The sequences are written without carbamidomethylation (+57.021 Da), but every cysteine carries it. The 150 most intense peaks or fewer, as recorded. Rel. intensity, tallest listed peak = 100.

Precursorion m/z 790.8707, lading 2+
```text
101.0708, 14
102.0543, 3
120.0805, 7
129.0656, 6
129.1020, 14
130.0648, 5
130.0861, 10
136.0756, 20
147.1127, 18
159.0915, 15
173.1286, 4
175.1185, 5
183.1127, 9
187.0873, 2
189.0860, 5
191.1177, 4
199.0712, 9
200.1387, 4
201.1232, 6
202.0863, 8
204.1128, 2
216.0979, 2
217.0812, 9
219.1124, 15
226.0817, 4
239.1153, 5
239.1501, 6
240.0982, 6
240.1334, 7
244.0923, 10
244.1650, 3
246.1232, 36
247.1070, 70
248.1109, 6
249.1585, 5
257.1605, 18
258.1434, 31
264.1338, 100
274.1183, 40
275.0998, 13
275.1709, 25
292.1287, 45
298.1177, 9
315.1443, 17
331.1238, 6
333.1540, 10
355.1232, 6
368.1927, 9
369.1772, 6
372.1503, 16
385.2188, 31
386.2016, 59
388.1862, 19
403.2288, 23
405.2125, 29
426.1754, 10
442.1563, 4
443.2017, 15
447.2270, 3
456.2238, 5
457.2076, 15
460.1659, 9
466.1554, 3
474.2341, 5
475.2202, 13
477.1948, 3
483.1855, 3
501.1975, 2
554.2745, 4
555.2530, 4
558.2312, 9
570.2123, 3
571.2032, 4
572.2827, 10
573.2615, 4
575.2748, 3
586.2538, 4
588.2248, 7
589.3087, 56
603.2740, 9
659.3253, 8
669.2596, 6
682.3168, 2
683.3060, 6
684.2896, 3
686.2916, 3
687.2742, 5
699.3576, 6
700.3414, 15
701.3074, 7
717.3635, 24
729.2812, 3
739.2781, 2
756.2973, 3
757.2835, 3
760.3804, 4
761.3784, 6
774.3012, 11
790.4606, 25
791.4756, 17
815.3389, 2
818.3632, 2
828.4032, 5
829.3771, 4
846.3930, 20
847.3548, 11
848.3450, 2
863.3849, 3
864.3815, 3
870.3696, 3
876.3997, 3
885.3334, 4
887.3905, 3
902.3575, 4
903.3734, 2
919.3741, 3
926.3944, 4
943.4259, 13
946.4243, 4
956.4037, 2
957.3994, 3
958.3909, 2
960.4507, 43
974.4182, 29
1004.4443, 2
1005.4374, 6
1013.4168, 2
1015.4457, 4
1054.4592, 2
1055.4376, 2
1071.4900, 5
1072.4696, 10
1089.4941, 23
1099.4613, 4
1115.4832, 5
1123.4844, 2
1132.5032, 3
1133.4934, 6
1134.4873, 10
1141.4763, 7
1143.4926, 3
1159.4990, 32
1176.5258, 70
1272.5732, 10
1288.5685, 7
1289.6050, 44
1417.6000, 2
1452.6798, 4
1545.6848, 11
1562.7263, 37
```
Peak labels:
- y1, 147.1127
- y2, 275.1709
- y3, 403.2288
- y4, 589.3087
- y5, 717.3635
- y7, 960.4507
- y8, 1089.4941
- y9, 1176.5258
- y10, 1289.6050
- y11, 1452.6798
- b2, 292.1287
- b3, 405.2125
- y1-H2O, 129.1020
- y1-NH3, 130.0861
- y2-H2O, 257.1605
- y2-NH3, 258.1434
- y3-H2O, 385.2188
- y3-NH3, 386.2016
- y4-NH3, 572.2827
- y5-NH3, 700.3414
- y6-H2O, 828.4032
- y6-NH3, 829.3771
- y7-NH3, 943.4259
- y8-H2O, 1071.4900
- y8-NH3, 1072.4696
- y9-NH3, 1159.4990
- y10-NH3, 1272.5732
- b2-H2O, 274.1183
- b2-NH3, 275.0998
- b3-NH3, 388.1862
- b4-H2O, 474.2341
- b4-NH3, 475.2202
- b5-H2O, 603.2740
- b8-H2O, 974.4182
- b10-H2O, 1288.5685
- b11-NH3, 1417.6000
- a1, 101.0708
- a2, 264.1338
- int LS-CO, 173.1286
- int LS-H2O, 183.1127
- int SE-CO, 189.0860
- int SE-H2O, 199.0712
- int LS, 201.1232
- int EN-CO, 216.0979
- int SE, 217.0812
- int EN-H2O, 226.0817
- int EN, 244.0923
- int QW, 315.1443
- int SEN, 331.1238
- int NEQ, 372.1503
- int QWQ, 443.2017
- int SENE, 460.1659
- int NEQW, 558.2312
- E immonium, 102.0543
- Y immonium, 136.0756
- W immonium, 159.0915
Sequence: QYLSENEQWQQK
Match probability: 99%
Lower-ranked matches: none close
Modifications: none
Theoretical neutral mass: 1579.7267 Da
Explained intensity: 63%
Bonds covered: 10 of 11
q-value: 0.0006

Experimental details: enzyme=trypsin. Acquisition instrument: Orbitrap Fusion Lumos.